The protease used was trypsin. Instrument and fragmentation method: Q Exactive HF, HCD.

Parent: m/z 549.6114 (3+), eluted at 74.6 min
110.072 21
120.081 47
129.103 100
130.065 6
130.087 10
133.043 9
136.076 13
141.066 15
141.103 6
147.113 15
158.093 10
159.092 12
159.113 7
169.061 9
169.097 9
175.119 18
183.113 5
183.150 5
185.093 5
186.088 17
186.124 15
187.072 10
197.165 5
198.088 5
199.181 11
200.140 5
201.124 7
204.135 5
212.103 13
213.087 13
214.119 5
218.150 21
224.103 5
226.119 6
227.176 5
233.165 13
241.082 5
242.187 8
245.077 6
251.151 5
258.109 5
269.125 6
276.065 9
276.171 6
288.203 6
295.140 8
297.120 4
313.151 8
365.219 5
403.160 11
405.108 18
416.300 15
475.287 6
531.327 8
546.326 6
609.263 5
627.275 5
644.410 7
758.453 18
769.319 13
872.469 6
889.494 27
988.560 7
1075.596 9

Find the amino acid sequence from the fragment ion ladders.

The neutral mass calculated from the precursor m/z 549.6114 and charge 3+ is 1645.812 Da.

Start at 19.018 (water plus a proton) and follow the y series from the C-terminus:
y1 175.119: +156.101 = R
y2 288.203: +113.084 = L/I
y3 416.300: +128.097 = K
y4 531.327: +115.027 = D
y5 644.410: +113.083 = L/I
y6 758.453: +114.043 = N
y7 889.494: +131.041 = M
y8 988.560: +99.066 = V
y9 1075.596: +87.036 = S
From the end of the y ladder to the whole peptide (MH+): 571.22 = a stretch of undetermined residues

Reading, N- to C-terminus: [571.22]SVMNLDKLR (unresolved stretches are given as masses). Read L as L or I.

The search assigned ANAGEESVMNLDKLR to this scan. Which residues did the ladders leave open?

ANAGEE accounts for the 571.22 gap (calc. 571.224).
Its calculated mass is 1645.809 Da, and the precursor gives 1645.812.

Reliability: 0.99
Identified fragments: y7 at 889.49, y1 at 175.12, y6 at 758.45, b2 at 186.09, y3 at 416.30, a2 at 158.09, b2-NH3 at 169.06, y9 at 1075.60, y4 at 531.33, y8 at 988.56, y5 at 644.41, y7-NH3 at 872.47, y2 at 288.20, int AGE at 258.11, y3-NH3++ at 200.14, b4-NH3 at 297.12